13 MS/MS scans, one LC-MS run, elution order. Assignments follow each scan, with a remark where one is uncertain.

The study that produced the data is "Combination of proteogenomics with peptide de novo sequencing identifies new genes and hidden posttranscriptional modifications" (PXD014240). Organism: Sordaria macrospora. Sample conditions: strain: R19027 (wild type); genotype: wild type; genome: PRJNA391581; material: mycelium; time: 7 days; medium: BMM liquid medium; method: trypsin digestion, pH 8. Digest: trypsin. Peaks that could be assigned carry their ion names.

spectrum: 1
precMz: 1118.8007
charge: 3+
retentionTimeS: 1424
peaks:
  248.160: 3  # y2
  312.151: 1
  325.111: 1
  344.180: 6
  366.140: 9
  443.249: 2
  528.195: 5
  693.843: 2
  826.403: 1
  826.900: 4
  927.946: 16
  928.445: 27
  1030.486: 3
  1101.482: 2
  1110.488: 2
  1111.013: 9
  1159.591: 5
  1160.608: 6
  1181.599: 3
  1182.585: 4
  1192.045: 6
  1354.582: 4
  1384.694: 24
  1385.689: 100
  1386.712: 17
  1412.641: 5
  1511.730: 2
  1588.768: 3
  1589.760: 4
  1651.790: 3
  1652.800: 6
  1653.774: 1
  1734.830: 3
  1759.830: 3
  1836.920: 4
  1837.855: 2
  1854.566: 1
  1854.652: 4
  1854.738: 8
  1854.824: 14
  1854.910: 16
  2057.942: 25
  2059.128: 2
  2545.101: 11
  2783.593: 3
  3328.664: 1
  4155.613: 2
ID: [+42.0106]-MVDNDNDVVM[+15.9949]DGQEDHPATSGM[+15.9949]PATSNGFTK
Est. probability: 0.15
Other candidates: [+42.0106]-M[+15.9949]VDNDNDVVMDGQEDHPATSGM[+15.9949]PATSNGFTK, 0.10; [+42.0106]-M[+15.9949]VDNDNDVVM[+15.9949]DGQEDHPATSGMPATSNGFTK, 0.10

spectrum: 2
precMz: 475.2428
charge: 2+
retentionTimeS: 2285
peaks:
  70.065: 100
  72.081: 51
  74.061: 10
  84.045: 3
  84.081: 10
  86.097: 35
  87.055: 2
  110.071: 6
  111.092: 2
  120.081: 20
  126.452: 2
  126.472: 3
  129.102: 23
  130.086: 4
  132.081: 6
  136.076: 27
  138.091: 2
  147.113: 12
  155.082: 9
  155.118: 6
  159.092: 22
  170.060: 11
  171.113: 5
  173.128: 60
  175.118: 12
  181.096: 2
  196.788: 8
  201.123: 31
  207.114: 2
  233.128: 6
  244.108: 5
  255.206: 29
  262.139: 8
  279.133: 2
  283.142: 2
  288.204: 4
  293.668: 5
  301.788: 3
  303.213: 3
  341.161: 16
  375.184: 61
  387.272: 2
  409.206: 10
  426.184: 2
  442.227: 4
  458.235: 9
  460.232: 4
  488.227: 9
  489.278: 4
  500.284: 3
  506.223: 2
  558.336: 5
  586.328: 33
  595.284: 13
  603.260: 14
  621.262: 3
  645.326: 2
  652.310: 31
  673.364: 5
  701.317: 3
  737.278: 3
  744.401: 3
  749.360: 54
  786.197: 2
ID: none found

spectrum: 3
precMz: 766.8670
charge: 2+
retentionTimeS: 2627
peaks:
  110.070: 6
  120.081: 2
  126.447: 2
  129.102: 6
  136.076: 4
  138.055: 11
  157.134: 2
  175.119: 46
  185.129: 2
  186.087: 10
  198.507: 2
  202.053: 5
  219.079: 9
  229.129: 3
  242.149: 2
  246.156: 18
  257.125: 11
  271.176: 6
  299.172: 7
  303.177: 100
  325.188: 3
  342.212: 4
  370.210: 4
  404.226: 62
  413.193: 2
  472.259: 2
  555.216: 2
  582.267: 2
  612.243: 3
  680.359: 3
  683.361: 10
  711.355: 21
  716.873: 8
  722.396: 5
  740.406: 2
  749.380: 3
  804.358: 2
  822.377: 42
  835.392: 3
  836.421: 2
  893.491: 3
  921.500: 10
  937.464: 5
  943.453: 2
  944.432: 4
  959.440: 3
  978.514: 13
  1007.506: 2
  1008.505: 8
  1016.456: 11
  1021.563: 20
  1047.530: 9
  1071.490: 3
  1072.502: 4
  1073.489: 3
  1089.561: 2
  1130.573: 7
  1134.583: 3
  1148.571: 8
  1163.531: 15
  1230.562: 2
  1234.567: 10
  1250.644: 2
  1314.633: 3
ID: no reliable match

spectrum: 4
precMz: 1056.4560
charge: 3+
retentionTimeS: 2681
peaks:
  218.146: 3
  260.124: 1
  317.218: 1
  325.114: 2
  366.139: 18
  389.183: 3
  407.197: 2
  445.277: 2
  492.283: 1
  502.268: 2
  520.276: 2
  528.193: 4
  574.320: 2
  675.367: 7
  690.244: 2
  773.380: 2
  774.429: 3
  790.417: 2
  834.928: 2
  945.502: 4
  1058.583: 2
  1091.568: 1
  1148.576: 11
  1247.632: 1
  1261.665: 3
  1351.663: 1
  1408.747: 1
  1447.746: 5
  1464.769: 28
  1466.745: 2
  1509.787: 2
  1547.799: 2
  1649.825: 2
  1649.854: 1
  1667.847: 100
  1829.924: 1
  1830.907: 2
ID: no reliable match

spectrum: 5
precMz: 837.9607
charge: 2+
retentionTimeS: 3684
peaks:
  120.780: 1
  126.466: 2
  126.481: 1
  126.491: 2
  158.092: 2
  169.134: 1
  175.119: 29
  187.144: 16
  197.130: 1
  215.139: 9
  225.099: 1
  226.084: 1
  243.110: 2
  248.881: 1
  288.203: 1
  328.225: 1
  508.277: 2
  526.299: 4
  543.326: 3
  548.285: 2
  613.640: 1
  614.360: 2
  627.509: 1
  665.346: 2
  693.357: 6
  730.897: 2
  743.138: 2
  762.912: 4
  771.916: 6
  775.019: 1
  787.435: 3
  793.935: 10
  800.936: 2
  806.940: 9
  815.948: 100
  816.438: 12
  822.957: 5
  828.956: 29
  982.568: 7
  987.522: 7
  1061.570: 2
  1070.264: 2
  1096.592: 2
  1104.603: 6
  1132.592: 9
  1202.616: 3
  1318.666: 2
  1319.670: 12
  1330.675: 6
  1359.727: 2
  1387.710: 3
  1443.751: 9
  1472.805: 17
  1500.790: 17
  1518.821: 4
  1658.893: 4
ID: no peptide assigned

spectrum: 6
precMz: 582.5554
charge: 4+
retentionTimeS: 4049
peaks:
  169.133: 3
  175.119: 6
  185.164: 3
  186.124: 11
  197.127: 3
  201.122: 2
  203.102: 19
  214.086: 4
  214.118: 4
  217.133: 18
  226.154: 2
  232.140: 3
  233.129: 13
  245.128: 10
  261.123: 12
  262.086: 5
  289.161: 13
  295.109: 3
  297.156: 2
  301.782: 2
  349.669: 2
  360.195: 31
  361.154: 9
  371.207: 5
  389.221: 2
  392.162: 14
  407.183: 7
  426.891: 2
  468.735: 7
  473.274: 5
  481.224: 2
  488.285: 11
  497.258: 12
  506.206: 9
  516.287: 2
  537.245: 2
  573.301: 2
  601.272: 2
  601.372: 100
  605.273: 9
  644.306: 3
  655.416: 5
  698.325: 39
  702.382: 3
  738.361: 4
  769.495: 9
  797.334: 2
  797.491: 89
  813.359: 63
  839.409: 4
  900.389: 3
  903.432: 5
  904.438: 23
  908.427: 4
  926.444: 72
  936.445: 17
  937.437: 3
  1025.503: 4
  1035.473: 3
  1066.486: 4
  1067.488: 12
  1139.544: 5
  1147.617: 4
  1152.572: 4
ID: unidentified
Part of the spectrum fits: KPYVLPVPFM[+15.9949]NVLNGGSHAGGR [z=4] - y1 175.119, b2 226.154, y2 232.140, y3 289.161, b3 389.221, b4 488.285, y5 497.258, b5 601.372, b7 797.491

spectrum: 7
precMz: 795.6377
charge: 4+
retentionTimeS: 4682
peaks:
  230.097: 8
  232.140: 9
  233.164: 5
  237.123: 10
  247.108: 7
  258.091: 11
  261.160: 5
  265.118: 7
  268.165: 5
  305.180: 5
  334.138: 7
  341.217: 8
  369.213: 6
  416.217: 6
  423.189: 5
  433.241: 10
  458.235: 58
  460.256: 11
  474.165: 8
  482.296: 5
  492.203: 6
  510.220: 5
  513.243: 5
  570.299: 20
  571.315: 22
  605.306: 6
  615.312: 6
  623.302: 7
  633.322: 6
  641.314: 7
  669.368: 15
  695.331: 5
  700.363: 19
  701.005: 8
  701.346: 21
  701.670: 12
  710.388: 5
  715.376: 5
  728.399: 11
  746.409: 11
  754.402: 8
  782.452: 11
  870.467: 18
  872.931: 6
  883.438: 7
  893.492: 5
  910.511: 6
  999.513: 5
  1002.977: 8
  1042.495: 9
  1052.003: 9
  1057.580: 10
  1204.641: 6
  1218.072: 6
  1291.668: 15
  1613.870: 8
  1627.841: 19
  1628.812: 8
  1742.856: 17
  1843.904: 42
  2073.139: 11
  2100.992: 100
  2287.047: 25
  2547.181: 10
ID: none found

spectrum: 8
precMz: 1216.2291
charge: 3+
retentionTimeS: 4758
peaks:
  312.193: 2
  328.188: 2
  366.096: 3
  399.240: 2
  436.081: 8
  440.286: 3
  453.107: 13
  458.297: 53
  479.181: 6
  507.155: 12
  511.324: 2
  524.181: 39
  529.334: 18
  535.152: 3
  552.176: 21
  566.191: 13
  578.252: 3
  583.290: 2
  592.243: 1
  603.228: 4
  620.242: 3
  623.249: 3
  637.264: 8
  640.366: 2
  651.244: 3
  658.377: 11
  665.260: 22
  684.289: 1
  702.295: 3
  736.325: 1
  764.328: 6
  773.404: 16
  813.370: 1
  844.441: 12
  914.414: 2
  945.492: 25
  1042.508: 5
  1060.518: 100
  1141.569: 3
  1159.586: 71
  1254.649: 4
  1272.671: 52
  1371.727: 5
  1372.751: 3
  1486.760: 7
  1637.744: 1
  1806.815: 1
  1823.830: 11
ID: none found

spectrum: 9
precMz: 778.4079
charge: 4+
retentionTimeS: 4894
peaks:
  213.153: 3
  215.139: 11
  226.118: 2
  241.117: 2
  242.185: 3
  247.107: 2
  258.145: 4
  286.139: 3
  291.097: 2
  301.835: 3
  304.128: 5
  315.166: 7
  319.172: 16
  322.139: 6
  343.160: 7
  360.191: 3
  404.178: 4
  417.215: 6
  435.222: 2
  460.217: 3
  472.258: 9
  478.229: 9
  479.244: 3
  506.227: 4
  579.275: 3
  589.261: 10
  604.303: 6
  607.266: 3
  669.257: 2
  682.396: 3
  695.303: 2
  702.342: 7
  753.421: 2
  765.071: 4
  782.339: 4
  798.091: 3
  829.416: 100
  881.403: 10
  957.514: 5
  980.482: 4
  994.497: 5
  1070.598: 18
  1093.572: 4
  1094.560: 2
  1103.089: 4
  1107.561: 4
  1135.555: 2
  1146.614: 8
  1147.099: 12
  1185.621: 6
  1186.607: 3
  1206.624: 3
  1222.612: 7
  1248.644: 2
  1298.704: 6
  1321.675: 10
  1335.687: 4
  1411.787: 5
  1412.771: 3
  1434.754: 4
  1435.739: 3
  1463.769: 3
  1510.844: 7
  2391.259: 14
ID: unidentified

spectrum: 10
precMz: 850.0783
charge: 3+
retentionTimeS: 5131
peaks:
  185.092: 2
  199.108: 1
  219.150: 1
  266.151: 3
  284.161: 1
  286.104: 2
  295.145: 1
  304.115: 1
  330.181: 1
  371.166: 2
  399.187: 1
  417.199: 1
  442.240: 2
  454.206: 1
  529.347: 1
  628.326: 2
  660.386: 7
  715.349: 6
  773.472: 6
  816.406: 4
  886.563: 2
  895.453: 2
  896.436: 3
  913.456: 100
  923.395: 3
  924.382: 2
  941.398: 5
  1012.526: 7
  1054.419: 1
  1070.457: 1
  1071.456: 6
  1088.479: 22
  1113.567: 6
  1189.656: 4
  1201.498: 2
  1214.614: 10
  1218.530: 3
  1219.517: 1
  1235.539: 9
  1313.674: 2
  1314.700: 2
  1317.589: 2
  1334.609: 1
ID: not identified

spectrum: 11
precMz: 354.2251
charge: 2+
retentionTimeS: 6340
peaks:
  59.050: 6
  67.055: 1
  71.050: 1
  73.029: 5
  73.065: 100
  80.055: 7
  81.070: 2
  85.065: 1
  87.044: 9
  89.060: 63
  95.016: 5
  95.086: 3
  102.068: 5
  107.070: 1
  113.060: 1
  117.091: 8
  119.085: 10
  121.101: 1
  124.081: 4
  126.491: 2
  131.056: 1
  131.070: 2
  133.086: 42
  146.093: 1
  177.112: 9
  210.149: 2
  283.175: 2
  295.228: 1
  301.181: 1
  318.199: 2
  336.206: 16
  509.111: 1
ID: not identified

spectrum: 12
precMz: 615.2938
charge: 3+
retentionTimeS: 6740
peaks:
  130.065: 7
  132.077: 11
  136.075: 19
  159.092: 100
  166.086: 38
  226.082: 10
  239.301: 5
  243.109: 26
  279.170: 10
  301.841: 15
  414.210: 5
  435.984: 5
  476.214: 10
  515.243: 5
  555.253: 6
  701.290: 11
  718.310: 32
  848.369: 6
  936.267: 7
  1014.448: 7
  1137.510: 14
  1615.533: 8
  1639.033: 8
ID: unidentified

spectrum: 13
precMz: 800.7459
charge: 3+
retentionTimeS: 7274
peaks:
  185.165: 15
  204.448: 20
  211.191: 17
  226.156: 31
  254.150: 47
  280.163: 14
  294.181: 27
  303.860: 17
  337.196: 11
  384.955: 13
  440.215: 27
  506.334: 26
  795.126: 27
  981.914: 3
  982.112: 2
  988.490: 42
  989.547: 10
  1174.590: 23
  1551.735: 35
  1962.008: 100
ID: unknown